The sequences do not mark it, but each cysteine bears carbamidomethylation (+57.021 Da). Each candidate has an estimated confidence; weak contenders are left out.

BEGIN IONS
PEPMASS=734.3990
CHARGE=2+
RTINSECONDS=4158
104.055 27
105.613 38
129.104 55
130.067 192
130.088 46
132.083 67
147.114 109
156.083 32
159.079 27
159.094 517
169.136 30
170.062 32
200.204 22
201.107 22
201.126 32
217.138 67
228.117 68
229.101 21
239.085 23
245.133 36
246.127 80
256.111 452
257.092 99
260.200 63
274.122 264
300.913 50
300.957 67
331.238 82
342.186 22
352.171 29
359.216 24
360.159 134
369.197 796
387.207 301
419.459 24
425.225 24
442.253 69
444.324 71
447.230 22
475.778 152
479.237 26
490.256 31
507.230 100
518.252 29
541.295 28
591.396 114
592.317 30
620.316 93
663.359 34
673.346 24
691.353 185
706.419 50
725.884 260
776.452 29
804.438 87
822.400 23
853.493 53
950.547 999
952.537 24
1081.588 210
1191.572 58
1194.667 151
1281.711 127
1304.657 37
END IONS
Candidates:
1. WSLMPFDFLALK	firm, 99%
Molecular formula: C73H106N14O16S | Calculated monoisotopic mass: 1466.7632 Da | Precursor mass error: +13.8 ppm | Explained intensity: 82% | From protein: Alpha,alpha-phosphotrehalase (treC, A0AAW9K4P6) | Position in protein: 289-300 | Order not shown by the fragments: none
Assigned peaks:
- y1, 147.114
- y2, 260.200
- y3, 331.238
- y4, 444.324
- y5, 591.396
- y6, 706.419
- y7, 853.493
- y8, 950.547
- y8++, 475.778
- y9, 1081.588
- y9++, 541.295
- y10, 1194.667
- y11, 1281.711
- b2, 274.122
- b3, 387.207
- b4, 518.252
- y1-H2O, 129.104
- y1-NH3, 130.088
- b2-H2O, 256.111
- b3-H2O, 369.197
- a2, 246.127
- a3, 359.216
- a4, 490.256
- parent-NH3++, 725.884
- int(MP-CO), 201.107
- int(SL), 201.126
- int(LM-CO), 217.138
- int(MP), 229.101
- int(LM), 245.133
- int(LMP), 342.186
- int(PFD), 360.159
- int(DFLA), 447.230
- int(PFDF), 507.230
- int(PFDFL), 620.316
- int(PFDFLA), 691.353
- immonium M, 104.055
- immonium W, 159.094

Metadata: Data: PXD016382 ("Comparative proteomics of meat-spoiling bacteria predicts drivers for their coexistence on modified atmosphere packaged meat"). Conditions of this sample: material: bacterial cells; medium: meat simulation medium; time: exponential growth phase. Digest: trypsin. Precursors were fragmented using HCD; instrument: Q Exactive HF-X.